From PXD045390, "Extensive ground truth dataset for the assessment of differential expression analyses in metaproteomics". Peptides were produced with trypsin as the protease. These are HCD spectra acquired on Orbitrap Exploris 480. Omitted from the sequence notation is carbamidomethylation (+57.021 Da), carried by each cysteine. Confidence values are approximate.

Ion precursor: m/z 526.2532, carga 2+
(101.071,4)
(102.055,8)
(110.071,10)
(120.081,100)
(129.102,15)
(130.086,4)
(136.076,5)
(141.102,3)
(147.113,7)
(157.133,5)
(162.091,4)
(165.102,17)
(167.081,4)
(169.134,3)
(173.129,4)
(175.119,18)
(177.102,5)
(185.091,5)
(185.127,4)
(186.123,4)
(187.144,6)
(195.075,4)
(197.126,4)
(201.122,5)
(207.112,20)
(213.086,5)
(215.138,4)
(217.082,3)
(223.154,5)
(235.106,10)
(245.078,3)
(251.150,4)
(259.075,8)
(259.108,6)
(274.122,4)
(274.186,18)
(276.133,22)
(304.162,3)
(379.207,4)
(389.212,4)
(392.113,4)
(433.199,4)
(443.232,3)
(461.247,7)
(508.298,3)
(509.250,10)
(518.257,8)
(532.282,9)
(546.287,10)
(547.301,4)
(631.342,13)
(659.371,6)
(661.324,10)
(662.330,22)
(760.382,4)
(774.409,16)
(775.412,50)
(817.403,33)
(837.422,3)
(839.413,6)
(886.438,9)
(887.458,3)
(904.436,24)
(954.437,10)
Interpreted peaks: 175.119 y1 +R | 274.186 y2 +V | 389.212 y3 +D | 518.257 y4 +E | 631.342 y5 +I | 760.382 y6 +E | 817.403 y7 +G | 904.436 y8 +S | 235.106 b2 +FS | 274.122 b3-H2O | 207.112 a2 | 217.082 internal ED-CO | 245.078 internal ED | 102.055 Imm-E | 120.081 Imm-F
Proposed peptide: FSGEIEDVR (99%)
PTMs: none; Mass error: -6.0 ppm; Cleavages seen: 8 of 8; From protein: Uncharacterized protein (RL2131, Q1MHE0); Position in protein: 125-133; Organism: Rhizobium johnstonii; Measured neutral mass: 1050.492 Da; Order not shown by the fragments: none
Apparently also in the isolation window: FQLEAGAASR, 2+, precursor 525.27. Ions: 276.133 b2 | 461.247 y5 | 532.282 y6 | 661.324 y7 | 774.409 y8